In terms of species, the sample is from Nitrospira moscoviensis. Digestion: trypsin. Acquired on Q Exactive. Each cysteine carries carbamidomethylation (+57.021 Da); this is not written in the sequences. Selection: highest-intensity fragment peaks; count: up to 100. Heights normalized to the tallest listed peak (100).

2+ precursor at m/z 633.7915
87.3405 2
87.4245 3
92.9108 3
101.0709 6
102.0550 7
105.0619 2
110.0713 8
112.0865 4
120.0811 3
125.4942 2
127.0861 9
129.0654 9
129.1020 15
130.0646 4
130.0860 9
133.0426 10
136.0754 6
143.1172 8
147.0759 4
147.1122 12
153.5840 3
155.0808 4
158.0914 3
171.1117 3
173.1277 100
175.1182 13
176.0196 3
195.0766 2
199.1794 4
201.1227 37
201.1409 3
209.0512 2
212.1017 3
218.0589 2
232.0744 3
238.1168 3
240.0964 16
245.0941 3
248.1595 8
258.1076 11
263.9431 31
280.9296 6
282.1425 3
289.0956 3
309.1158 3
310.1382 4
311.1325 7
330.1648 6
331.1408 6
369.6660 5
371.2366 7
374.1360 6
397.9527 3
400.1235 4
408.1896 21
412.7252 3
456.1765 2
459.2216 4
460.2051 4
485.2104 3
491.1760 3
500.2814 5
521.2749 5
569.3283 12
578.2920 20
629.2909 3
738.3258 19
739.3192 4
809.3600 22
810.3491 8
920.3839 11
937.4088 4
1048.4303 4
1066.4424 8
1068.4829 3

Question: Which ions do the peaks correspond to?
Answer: y1 +K 147.1122 | y2 +T 248.1595 | y3 +C 408.1896 | y4 +L 521.2749 | y5 +G 578.2920 | y6 +C 738.3258 | y6++ 369.6660 | y7 +A 809.3600 | b2 +SL 201.1227 | b3 +E 330.1648 | y1-H2O 129.1020 | y1-NH3 130.0860 | y8-H2O++ 460.2051 | a2 173.1277 | internal GL-CO 143.1172 | internal GL 171.1117 | internal CG 218.0589 | internal AC 232.0744 | internal EQ-H2O 240.0964 | internal EQ 258.1076 | internal ACG 289.0956 | internal CGL 331.1408 | internal CGLC 491.1760 | imm Q 101.0709 | imm E 102.0550 | imm C(cam) 133.0426

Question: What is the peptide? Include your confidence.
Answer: SLEQACGLCTK
Est. probability: 99%

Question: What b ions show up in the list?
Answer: b2 and b3.